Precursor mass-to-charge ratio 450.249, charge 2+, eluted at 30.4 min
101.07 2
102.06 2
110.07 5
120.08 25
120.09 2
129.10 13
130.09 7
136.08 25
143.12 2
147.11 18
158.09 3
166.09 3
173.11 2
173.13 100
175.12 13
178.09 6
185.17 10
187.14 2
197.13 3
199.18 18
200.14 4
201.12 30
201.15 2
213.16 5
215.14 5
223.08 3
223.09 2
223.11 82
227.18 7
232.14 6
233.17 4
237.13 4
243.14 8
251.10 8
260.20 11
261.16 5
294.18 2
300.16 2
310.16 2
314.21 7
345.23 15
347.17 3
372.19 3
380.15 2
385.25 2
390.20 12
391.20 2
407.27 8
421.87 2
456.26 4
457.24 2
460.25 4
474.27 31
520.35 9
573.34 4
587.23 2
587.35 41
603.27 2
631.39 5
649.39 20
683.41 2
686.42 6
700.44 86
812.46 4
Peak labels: a2 223.11, F immonium 120.08, Y immonium 136.08, y5 649.39, y1 147.11, y1-18 129.10, internal ELF 390.20, y2 260.20, y4 520.35, y3 407.27, b2 251.10, y1-17 130.09, y5-18 631.39, y6 812.46, internal ELF-18 372.19, E immonium 102.06, b3 380.15
Matches:
#1 SYELFLK, firm
Modified residues: none | Calculated mass: 898.4800 Da | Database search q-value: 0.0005 | Order not shown by the fragments: none

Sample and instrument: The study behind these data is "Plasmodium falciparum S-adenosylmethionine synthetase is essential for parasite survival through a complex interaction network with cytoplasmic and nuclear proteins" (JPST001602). Digested with trypsin. Method used for fragmentation: HCD.